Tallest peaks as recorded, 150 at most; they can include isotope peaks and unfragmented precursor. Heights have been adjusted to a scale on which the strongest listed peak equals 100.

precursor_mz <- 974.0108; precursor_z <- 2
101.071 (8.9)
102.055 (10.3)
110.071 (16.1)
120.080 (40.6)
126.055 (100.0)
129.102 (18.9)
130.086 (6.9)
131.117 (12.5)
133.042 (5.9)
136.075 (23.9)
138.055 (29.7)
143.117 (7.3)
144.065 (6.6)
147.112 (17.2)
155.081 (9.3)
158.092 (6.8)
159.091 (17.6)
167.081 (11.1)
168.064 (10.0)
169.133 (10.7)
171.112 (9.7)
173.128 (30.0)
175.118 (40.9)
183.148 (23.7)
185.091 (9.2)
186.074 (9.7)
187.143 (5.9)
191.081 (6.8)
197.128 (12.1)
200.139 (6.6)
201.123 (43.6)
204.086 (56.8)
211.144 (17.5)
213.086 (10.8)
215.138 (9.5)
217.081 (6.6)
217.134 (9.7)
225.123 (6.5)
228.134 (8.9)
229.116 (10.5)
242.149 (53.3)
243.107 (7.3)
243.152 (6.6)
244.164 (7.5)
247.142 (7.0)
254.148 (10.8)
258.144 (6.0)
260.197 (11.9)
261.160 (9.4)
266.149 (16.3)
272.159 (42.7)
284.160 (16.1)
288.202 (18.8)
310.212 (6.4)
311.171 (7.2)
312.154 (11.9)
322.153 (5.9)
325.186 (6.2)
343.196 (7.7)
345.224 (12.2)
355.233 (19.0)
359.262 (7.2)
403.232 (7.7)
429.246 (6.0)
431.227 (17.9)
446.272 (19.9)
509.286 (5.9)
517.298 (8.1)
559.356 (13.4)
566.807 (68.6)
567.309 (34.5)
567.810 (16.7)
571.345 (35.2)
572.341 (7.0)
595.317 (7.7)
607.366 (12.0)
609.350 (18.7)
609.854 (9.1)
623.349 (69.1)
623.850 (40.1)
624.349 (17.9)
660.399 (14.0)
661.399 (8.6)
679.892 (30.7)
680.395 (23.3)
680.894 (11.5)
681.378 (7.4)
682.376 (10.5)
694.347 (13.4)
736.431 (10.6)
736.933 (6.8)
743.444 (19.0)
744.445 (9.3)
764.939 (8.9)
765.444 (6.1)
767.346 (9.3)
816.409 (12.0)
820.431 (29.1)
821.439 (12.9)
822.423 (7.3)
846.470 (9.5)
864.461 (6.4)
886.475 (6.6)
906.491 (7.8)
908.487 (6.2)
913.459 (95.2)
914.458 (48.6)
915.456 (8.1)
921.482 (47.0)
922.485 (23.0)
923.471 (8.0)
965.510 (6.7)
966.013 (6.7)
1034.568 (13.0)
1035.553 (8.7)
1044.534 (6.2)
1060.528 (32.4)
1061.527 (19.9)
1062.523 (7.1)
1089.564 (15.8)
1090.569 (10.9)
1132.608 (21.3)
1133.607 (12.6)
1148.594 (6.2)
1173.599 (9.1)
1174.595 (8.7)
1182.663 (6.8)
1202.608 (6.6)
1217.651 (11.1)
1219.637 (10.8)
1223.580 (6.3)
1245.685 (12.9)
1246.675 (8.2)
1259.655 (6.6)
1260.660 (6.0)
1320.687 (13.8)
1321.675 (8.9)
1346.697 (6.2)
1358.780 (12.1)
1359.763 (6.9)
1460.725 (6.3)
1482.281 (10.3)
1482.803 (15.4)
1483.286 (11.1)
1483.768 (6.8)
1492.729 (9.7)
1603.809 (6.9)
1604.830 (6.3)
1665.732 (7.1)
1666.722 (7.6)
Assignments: 913.46 -> b9, 914.46 -> b9+i, 921.48 -> y8, 201.12 -> a2, 272.16 -> int. LTG, 175.12 -> y1, 820.43 -> y7, 922.49 -> y8+i, 446.27 -> y4, 288.20 -> y2, 660.40 -> y6, 559.36 -> y5, 1034.57 -> y9, 821.44 -> y7+i, 345.22 -> y3, 254.15 -> int. LTG-H2O, 1219.64 -> y11, 229.12 -> b2, 102.06 -> Imm-E, 1492.73 -> y14, 661.40 -> y6+i, 915.46 -> b9+2i, 158.09 -> y1-NH3, 1483.77 -> b14-H2O, 966.01 -> precursor-NH3(2+)+i, 965.51 -> precursor-NH3(2+), 1202.61 -> y11-NH3, 1148.59 -> y10, 429.25 -> y4-NH3, 258.14 -> int. LGS, 133.04 -> Imm-C(cam)
Shortlist:
#1 DLLLGSEANLTC(+57.02)TLTGLR: 0.99
PTMs: carbamidomethylation on C12
Chemical formula: C82H143N23O29S
Monoisotopic mass: 1946.0143 Da
Share of listed intensity explained: 26%
Backbone bonds with an ion: 13 of 17
Neutral mass: 1946.007 Da

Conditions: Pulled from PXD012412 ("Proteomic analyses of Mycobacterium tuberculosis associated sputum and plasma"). Species listed for the study: Mycobacterium tuberculosis and Homo sapiens. Digest: trypsin. Spectra were recorded on Q Exactive using HCD fragmentation.